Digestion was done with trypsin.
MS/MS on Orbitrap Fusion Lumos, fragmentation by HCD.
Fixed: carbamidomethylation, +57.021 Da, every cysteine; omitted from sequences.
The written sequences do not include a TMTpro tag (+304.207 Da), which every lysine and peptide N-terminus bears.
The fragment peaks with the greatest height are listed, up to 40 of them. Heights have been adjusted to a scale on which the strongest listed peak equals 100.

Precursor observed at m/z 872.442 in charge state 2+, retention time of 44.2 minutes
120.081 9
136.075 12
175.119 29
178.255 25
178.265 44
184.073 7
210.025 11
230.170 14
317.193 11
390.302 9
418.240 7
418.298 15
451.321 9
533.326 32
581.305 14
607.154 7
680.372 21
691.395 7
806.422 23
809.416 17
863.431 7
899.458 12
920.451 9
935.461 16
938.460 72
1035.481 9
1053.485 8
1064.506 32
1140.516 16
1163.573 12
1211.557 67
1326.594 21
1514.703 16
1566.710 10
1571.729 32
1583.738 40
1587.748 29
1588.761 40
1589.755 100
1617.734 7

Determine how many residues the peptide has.
Its length is 13 residues.

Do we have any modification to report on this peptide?
Nope.

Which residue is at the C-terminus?
The residue is arginine (R).

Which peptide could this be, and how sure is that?
1. LDASDEEVYTAAR - 99%

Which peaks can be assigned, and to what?
- y1, 175.12
- y3, 317.19
- y4, 418.24
- y5, 581.31
- y6, 680.37
- y7, 809.42
- y8, 938.46
- y9, 1053.49
- y10, 1140.52
- y11, 1211.56
- b1, 418.30
- b2, 533.33
- b4, 691.40
- b5, 806.42
- b6, 935.46
- b7, 1064.51
- b8, 1163.57
- y8-H2O, 920.45
- y9-H2O, 1035.48
- a1, 390.30
- parent-H2O^2, 863.43
- imm Y, 136.08

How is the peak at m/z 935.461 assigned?
m/z 935.461: b6, the first 6 residues (LDASDE), charge 1+.

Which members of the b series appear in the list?
b1, b2, b4, b5, b6, b7 and b8.